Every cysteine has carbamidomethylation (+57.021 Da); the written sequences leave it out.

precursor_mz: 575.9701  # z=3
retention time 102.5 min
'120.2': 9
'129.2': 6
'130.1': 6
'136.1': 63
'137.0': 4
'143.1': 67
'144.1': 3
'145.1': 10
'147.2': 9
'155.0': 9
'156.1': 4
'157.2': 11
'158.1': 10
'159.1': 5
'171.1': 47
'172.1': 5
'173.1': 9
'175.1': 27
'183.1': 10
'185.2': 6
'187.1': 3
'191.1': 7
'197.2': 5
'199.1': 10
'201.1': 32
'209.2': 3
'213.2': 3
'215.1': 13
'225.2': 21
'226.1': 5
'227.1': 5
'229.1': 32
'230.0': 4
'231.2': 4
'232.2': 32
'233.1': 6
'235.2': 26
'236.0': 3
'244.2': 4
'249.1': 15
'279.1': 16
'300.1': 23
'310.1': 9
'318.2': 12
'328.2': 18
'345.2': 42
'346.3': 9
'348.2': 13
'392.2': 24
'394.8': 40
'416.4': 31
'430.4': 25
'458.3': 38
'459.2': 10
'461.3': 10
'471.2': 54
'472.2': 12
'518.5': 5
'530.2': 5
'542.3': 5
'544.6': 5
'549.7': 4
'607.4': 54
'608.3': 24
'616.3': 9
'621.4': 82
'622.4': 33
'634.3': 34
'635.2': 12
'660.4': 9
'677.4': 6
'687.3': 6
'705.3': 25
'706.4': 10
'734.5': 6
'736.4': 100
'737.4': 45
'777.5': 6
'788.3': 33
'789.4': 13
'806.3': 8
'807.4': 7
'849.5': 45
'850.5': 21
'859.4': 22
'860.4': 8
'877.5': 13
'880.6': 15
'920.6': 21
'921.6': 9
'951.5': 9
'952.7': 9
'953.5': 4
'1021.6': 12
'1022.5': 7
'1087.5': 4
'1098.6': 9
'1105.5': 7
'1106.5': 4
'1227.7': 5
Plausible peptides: {"HSVFYATALDYLLGR": "high"}
Modifications: none; Molecular formula: C81H120N20O22; Explained intensity: 58%; Bond coverage: 12 of 14; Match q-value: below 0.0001; Organism: Mycolicibacterium smegmatis; Neutral mass: 1724.888 Da; Order taken from the database: H1-S2, V3-F4
Labelled peaks: 120.2 -> Imm-F | 136.1 -> Imm-Y | 157.2 -> y1-H2O+ | 175.1 -> y1+ | 197.2 -> a2+ | 215.1 -> y2-NH3+ | 225.2 -> b2+ | 232.2 -> y2+ | 345.2 -> y3+ | 394.8 -> b7-H2O++ | 430.4 -> b8-H2O++ | 458.3 -> y4+ | 459.2 -> y4+ isotope | 471.2 -> b4+ | 472.2 -> b4+ isotope | 616.3 -> b5-H2O+ | 621.4 -> y5+ | 622.4 -> y5+ isotope | 634.3 -> b5+ | 635.2 -> b5+ isotope | 687.3 -> b6-H2O+ | 705.3 -> b6+ | 706.4 -> b6+ isotope | 736.4 -> y6+ | 737.4 -> y6+ isotope | 788.3 -> b7-H2O+ | 789.4 -> b7-H2O+ isotope | 806.3 -> b7+ | 849.5 -> y7+ | 850.5 -> y7+ isotope | 859.4 -> b8-H2O+ | 860.4 -> b8-H2O+ isotope | 877.5 -> b8+ | 920.6 -> y8+ | 921.6 -> y8+ isotope | 1021.6 -> y9+ | 1022.5 -> y9+ isotope | 1087.5 -> b10-H2O+ | 1105.5 -> b10+ | 1106.5 -> b10+ isotope

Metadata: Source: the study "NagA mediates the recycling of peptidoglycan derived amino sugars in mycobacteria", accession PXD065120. The sample material stems from Mycolicibacterium smegmatis. Sample details: material: whole cells; medium: Middlebrook 7H9; time: mid-exponential phase (OD600 0.8); genotype: wild type. Cleavage enzyme: trypsin. The data come from Orbitrap Fusion. Fragments were measured at unit resolution, so match them within 0.5 m/z.